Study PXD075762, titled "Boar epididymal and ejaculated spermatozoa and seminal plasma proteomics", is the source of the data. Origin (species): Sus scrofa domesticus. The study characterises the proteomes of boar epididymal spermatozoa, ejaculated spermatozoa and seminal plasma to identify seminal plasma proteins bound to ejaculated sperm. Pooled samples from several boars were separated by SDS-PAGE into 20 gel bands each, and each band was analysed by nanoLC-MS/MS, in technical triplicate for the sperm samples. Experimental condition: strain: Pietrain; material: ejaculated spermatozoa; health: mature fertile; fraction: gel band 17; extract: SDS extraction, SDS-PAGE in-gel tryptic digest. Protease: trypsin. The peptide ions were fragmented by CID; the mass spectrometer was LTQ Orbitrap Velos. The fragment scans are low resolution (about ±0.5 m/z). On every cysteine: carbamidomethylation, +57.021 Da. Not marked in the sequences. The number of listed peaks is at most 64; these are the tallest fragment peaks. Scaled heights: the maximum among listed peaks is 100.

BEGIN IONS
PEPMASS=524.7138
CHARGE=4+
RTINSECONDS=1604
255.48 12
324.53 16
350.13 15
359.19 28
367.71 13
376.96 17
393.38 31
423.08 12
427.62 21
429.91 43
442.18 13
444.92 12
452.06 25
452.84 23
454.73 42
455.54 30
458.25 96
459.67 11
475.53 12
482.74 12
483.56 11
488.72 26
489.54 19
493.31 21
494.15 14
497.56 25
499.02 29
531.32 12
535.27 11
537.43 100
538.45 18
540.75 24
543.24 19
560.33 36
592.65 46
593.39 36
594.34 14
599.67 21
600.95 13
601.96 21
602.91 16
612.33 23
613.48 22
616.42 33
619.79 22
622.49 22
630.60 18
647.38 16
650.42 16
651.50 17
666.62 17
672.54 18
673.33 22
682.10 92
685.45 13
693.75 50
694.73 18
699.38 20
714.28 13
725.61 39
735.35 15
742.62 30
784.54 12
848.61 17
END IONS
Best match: QRDCSSCEPKDCDWRP
Assignment confidence: 99%
Close rivals: none
Error: -2.1 ppm
Bond coverage: 5 of 15
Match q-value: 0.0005
Identified fragments: y3 458.25, y8²⁺ 537.43, y9²⁺ 601.96, y11²⁺ 725.61, b4 560.33, b5 647.38, b4-NH3 543.24, y10²⁺ or b11²⁺ 682.10